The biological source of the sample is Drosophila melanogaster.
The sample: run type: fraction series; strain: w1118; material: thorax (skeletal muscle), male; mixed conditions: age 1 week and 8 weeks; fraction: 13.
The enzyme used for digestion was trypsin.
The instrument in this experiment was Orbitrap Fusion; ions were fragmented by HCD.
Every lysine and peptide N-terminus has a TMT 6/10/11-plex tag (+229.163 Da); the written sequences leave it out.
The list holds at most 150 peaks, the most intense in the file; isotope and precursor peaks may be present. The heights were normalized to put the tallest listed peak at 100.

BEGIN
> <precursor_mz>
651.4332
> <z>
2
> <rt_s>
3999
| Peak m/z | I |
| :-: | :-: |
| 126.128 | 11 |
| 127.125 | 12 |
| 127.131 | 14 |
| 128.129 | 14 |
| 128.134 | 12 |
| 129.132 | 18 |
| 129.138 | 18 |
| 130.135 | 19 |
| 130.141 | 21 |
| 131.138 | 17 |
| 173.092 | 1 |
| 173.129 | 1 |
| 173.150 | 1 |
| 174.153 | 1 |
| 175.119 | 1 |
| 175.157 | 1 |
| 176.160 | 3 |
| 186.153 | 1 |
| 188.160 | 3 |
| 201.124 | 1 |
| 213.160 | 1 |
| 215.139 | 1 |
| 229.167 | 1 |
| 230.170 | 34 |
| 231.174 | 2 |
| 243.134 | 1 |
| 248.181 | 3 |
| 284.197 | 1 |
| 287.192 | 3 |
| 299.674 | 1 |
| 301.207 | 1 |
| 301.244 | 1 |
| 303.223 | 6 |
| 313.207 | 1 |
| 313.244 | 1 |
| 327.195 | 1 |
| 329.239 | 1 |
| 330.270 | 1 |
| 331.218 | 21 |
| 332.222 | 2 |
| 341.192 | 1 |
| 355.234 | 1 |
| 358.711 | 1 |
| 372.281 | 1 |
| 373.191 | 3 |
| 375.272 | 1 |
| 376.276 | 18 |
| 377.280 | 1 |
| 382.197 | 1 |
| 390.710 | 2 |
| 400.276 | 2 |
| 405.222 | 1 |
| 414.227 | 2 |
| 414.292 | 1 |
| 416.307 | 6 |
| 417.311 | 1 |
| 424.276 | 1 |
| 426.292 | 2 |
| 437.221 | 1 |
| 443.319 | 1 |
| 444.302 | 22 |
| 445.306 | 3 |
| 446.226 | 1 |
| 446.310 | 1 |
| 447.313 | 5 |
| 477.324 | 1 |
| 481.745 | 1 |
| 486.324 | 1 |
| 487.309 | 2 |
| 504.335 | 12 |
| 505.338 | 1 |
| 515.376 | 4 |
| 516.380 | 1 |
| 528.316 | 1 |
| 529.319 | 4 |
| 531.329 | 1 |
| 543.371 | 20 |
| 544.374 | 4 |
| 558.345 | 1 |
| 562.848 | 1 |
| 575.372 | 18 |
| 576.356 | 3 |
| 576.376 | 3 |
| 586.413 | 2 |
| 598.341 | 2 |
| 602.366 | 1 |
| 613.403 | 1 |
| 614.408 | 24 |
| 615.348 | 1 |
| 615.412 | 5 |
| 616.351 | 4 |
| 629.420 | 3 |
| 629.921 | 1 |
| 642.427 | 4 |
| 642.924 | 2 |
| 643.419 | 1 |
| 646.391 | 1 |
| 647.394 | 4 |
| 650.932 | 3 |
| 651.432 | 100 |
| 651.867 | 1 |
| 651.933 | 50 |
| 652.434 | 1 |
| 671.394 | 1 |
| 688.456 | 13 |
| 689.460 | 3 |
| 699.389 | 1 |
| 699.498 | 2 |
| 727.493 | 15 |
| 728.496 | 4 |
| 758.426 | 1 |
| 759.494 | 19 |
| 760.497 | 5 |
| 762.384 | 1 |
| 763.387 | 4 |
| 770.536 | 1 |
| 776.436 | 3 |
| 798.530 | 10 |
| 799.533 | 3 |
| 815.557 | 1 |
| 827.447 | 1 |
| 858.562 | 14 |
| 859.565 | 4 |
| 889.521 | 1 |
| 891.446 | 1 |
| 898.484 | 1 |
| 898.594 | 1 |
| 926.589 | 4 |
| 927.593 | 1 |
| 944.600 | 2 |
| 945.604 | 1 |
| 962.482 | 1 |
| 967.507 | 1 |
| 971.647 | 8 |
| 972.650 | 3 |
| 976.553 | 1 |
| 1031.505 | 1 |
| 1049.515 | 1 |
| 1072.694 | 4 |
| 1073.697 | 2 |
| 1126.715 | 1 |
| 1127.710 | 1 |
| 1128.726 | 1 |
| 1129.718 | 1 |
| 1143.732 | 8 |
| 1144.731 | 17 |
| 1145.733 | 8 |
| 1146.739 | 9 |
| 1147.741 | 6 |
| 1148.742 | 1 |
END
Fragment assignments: 126.128 (reporter ion) | 127.125 (reporter ion) | 127.131 (reporter ion) | 128.129 (reporter ion) | 128.134 (reporter ion) | 129.132 (reporter ion) | 129.138 (reporter ion) | 130.135 (reporter ion) | 130.141 (reporter ion) | 131.138 (reporter ion) | 213.160 (internal IV) | 230.170 (tag ion) | 231.174 (tag ion M+1) | 284.197 (internal IVA) | 303.223 (a1+) | 331.218 (b1+) | 332.222 (b1+ M+1) | 355.234 (internal VALA) | 376.276 (y1+) | 377.280 (y1+ M+1) | 416.307 (a2+) | 417.311 (a2+ M+1) | 426.292 (b2-H2O+) | 444.302 (b2+) | 445.306 (b2+ M+1) | 446.310 (b2+ M+2) | 486.324 (y7++) | 487.309 (y2-NH3+) | 504.335 (y2+) | 505.338 (y2+ M+1) | 515.376 (a3+) | 516.380 (a3+ M+1) | 543.371 (b3+) | 544.374 (b3+ M+1) | 558.345 (y3-NH3+) | 575.372 (y3+) | 576.376 (y3+ M+1) | 586.413 (a4+) | 614.408 (b4+) | 615.412 (b4+ M+1) | 642.427 (p-H2O++) | 642.924 (p-H2O++ M+1) | 651.432 (p++) | 651.933 (p++ M+1) | 652.434 (p++ M+2) | 688.456 (y4+) | 689.460 (y4+ M+1) | 699.498 (a5+) | 727.493 (b5+) | 728.496 (b5+ M+1) | 759.494 (y5+) | 760.497 (y5+ M+1) | 770.536 (a6+) | 798.530 (b6+) | 799.533 (b6+ M+1) | 858.562 (y6+) | 859.565 (y6+ M+1) | 898.594 (a7+) | 926.589 (b7+) | 927.593 (b7+ M+1) | 971.647 (y7+) | 972.650 (y7+ M+1)
Hits: {"TIVALAQK": "high"}
Mods: only the fixed ones | Chemical formula: C54[13C]8H110N12[15N]2O15 | Share of listed intensity explained: 80% | Bond coverage: 7 of 7 | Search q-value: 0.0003 | Protein's organism: Drosophila melanogaster | Neutral mass: 1300.852 Da | Order not shown by the fragments: none